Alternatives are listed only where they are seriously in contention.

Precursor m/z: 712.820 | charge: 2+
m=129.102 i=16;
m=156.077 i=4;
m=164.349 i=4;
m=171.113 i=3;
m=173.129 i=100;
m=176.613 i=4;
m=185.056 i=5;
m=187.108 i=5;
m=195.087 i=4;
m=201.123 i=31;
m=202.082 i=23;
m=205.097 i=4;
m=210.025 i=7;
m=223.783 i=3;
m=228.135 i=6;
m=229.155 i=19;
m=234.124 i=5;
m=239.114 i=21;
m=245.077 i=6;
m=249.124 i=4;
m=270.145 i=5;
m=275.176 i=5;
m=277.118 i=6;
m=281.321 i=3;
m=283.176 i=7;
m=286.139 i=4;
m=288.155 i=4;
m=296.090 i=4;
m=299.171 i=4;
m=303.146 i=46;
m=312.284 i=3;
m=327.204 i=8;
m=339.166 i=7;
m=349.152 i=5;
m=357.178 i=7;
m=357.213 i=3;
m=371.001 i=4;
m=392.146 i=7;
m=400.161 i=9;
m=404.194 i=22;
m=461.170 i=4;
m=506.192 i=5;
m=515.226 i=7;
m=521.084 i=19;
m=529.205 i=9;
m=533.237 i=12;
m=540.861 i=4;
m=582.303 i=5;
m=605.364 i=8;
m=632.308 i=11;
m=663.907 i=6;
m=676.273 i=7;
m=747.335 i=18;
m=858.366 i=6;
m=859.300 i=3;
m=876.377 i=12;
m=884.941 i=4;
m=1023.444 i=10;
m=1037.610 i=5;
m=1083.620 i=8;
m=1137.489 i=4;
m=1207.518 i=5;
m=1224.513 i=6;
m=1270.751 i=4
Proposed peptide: SLSNFEDVETHF (99%)
Modifications: none
Theoretical neutral mass: 1423.6256 Da
Backbone bonds with an ion: 9 of 11
Protein's organism: Caenorhabditis elegans
Measured neutral mass: 1423.625 Da
Matched peaks: a2 173.129, b2 201.123, internal SN 202.082, internal TH 239.114, internal ED 245.077, internal FE-CO 249.124, b3-H2O 270.145, internal FE 277.118, b3 288.155, y2 303.146, internal SNF 349.152, internal FED 392.146, y3 404.194, internal NFED 506.192, y4-H2O 515.226, y4 533.237, y5 632.308, y6 747.335, y7-H2O 858.366, y7 876.377, y8 1023.444, y9 1137.489, y10 1224.513

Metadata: The biological material was derived from Caenorhabditis elegans. Enzyme used for proteolysis: chymotrypsin.